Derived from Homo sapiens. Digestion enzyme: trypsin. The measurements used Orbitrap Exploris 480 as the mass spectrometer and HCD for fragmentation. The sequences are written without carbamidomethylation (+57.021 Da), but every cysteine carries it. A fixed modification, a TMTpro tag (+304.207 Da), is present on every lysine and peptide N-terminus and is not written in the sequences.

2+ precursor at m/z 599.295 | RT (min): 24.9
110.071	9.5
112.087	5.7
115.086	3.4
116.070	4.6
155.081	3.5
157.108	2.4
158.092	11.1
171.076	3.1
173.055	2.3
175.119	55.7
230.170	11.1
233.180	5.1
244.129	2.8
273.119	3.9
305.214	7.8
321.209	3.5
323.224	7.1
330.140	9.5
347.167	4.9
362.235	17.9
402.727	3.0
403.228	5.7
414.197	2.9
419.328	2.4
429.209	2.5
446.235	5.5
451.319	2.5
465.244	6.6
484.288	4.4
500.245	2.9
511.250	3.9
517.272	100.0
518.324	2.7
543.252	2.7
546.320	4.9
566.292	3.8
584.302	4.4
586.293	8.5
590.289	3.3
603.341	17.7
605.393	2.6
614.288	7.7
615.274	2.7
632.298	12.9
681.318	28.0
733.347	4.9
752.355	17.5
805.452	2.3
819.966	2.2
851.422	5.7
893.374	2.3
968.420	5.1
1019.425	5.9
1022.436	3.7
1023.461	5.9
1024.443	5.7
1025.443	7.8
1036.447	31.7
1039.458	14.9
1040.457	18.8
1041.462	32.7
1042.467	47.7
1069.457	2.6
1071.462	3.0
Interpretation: CTDAVGDR
Probability: 0.99
Mods: only the fixed ones
Protein: Complement component C9 (C9, P02748)
Location: 78-85
Assignments: 175.12 = y1; 347.17 = y3; 446.24 = y4; 517.27 = y5; 632.30 = y6; 733.35 = y7; 465.24 = b1; 566.29 = b2; 681.32 = b3; 752.36 = b4; 851.42 = b5; 157.11 = y1-H2O; 158.09 = y1-NH3; 273.12 = y2-NH3; 330.14 = y3-NH3; 429.21 = y4-NH3; 500.25 = y5-NH3; 614.29 = y6-H2O; 615.27 = y6-NH3; 590.29 = prec-H2O++; 173.06 = GD internal; 112.09 = imm. R-NH3; 305.21 = whole tag